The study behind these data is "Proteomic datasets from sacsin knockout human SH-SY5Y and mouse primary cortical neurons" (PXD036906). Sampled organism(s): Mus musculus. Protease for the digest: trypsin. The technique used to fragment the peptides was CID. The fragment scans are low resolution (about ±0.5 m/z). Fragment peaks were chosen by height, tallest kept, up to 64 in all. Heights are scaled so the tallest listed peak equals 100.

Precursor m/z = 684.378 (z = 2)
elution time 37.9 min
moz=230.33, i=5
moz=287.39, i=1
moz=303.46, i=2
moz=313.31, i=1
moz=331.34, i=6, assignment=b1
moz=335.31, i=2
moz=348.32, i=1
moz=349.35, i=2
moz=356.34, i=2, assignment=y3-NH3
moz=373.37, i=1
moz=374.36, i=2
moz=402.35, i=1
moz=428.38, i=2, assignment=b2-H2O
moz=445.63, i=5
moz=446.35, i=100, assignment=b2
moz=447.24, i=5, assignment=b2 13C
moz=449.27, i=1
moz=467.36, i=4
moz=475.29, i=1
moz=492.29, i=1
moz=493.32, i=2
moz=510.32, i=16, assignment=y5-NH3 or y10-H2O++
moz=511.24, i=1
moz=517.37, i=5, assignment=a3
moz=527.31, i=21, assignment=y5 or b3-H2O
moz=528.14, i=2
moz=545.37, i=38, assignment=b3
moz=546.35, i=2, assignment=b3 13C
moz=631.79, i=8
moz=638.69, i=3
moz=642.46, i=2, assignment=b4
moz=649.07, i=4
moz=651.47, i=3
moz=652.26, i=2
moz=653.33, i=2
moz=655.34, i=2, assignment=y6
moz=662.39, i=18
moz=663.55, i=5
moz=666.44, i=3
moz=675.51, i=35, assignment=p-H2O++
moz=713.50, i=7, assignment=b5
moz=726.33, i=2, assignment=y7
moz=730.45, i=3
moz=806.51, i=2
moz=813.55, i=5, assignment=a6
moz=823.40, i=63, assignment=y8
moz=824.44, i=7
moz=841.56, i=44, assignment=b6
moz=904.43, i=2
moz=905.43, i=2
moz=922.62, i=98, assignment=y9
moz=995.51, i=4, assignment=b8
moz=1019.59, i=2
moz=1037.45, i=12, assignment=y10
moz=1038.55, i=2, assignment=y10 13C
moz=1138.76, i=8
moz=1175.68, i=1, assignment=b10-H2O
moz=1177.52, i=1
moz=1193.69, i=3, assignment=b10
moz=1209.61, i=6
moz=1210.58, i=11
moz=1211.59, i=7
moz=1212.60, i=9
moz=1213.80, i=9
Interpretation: [TMT6plex]-TDVPAQPGPTR
P(correct): 99%
Next best: none in contention
Chemical formula: C56[13C]4H99N16[15N]O19
Theoretical neutral mass: 1366.7408 Da
Share of listed intensity explained: 76%
Bonds covered: 8 of 10
Protein match: Tripartite motif-containing protein 46 (Trim46, Q7TNM2)
Residues: 469-479
Order not shown by the fragments: P7-G8, P9-T10